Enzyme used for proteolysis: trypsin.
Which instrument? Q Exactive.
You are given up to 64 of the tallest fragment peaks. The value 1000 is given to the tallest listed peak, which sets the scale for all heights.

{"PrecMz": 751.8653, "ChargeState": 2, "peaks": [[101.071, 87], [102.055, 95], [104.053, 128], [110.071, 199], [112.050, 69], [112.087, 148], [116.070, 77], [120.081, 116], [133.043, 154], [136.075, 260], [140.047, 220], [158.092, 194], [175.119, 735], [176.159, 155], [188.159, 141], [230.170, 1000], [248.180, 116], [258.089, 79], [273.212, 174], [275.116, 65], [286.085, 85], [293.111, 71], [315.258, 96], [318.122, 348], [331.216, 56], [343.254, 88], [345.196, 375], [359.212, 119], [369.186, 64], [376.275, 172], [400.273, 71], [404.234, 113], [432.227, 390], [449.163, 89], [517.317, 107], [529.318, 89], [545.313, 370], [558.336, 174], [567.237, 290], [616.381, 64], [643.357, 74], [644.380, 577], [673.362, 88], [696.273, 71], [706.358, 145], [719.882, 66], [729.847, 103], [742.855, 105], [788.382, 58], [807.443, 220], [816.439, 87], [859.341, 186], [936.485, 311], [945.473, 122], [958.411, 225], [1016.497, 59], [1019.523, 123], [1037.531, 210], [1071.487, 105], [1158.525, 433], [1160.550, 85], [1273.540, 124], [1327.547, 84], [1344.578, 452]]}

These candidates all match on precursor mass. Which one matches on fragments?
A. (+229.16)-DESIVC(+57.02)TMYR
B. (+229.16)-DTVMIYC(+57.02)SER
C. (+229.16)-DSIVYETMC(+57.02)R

It is C, (+229.16)-DSIVYETMC(+57.02)R. The b and y ion matches total 3 for A, 5 for B and 14 for C.

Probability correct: 0.99
Fragment assignments:
mz,ion
230.170,tag ion
175.119,y1
644.380,b4
1158.525,y9
432.227,b2
345.196,b1
545.313,b3
318.122,y2-NH3
936.485,b6
567.237,y4
136.075,imm Y
958.411,y7
807.443,b5
1037.531,b7
158.092,y1-NH3
859.341,y6
133.043,imm C(cam)
112.087,imm R-NH3
104.053,imm M
1019.523,b7-H2O
404.234,a2
517.317,a3
1071.487,y8
742.855,precursor-H2O++
102.055,imm E
449.163,y3-NH3
293.111,int(YE)
696.273,y5
616.381,a4